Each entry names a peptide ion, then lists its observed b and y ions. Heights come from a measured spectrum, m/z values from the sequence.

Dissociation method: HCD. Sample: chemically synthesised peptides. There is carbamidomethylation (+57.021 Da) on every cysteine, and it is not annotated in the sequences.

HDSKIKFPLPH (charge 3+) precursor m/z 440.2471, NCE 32
"156.077","999" (y(1))
"232.137","87" (y(4)^2)
"253.093","308" (b(2))
"253.130","899" (y(2))
"291.156","42" (b(5)^2)
"305.671","18" (y(5)^2)
"340.125","48" (b(3))
"355.203","112" (b(6)^2)
"366.214","50" (y(3))
"369.719","26" (y(6)^2)
"428.737","169" (b(7)^2)
"463.266","275" (y(4))
"468.220","149" (b(4))
"477.264","79" (b(8)^2)
"533.806","162" (b(9)^2)
"581.304","86" (b(5))
"582.332","41" (b(10)^2)
"591.338","29" (y(10)^2)
"610.335","154" (y(5))
"709.399","28" (b(6))
"738.430","51" (y(6))
"856.468","38" (b(7))

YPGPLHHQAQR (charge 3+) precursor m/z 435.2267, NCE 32
"175.119","116" (y(1))
"251.640","12" (y(4)^2)
"261.123","47" (b(2))
"303.178","34" (y(2))
"318.145","9" (b(3))
"320.170","257" (y(5)^2)
"374.215","145" (y(3))
"388.699","380" (y(6)^2)
"445.241","66" (y(7)^2)
"493.768","394" (y(8)^2)
"502.273","413" (y(4))
"522.278","999" (y(9)^2)
"570.805","595" (y(10)^2)
"639.332","547" (y(5))
"665.341","18" (b(6))
"776.391","278" (y(6))
"889.475","57" (y(7))
"986.528","21" (y(8))
"1043.549","19" (y(9))

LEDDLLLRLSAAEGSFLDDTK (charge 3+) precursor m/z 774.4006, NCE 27
"147.113","46" (y(1))
"243.134","648" (b(2))
"248.160","233" (y(2))
"358.161","116" (b(3))
"363.187","80" (y(3))
"369.687","10" (y(6)^2)
"413.203","10" (y(7)^2)
"441.714","10" (y(8)^2)
"473.188","196" (b(4))
"478.214","131" (y(4))
"484.774","154" (b(8)^2)
"506.235","16" (y(9)^2)
"541.316","41" (b(9)^2)
"541.754","23" (y(10)^2)
"577.272","11" (y(11)^2)
"584.832","84" (b(10)^2)
"586.272","115" (b(5))
"591.298","127" (y(5))
"620.351","60" (b(11)^2)
"655.869","51" (b(12)^2)
"677.330","9" (y(13)^2)
"699.356","80" (b(6))
"720.391","46" (b(13)^2)
"738.367","117" (y(6))
"748.901","21" (b(14)^2)
"755.381","169" (y(14)^2)
"792.417","16" (b(15)^2)
"811.923","349" (y(15)^2)
"812.440","320" (b(7))
"825.399","129" (y(7))
"868.465","430" (y(16)^2)
"882.420","490" (y(8))
"925.007","169" (y(17)^2)
"968.541","68" (b(8))
"982.520","195" (y(18)^2)
"1011.463","223" (y(9))
"1040.034","999" (y(19)^2)
"1081.625","44" (b(9))
"1082.500","160" (y(10))
"1104.555","223" (y(20)^2)
"1153.537","111" (y(11))
"1168.657","45" (b(10))
"1239.694","56" (b(11))
"1310.731","51" (b(12))
"1353.653","22" (y(13))

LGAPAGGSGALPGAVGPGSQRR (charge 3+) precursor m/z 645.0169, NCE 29
"171.113","225" (b(2))
"175.119","47" (y(1))
"242.150","127" (b(3))
"339.203","41" (b(4))
"379.207","17" (y(7)^2)
"410.240","50" (b(5))
"467.261","35" (b(6))
"524.283","19" (b(7))
"541.297","123" (y(11)^2)
"597.839","72" (y(12)^2)
"611.315","49" (b(8))
"633.357","68" (y(13)^2)
"661.868","226" (y(14)^2)
"705.384","152" (y(15)^2)
"733.895","234" (y(16)^2)
"739.373","22" (b(10))
"762.406","999" (y(17)^2)
"797.924","565" (y(18)^2)
"846.450","611" (y(19)^2)
"881.969","38" (y(20)^2)
"910.480","118" (y(21)^2)

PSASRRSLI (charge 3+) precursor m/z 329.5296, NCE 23
"132.102","11" (y(1))
"185.092","7" (b(2))
"245.186","2" (y(2))
"366.230","5" (y(6)^2)
"371.701","3" (b(7)^2)
"401.748","96" (y(7)^2)
"428.243","6" (b(8)^2)
"445.264","999" (y(8)^2)
"488.319","2" (y(4))

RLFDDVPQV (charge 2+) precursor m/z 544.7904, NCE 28
"118.086","33" (y(1))
"246.145","42" (y(2))
"343.198","396" (y(3))
"373.695","6" (b(6)^2)
"422.222","12" (b(7)^2)
"442.266","6" (y(4))
"486.251","6" (b(8)^2)
"532.288","25" (b(4))
"647.315","489" (b(5))
"746.383","999" (b(6))
"843.436","6" (b(7))
"971.495","103" (b(8))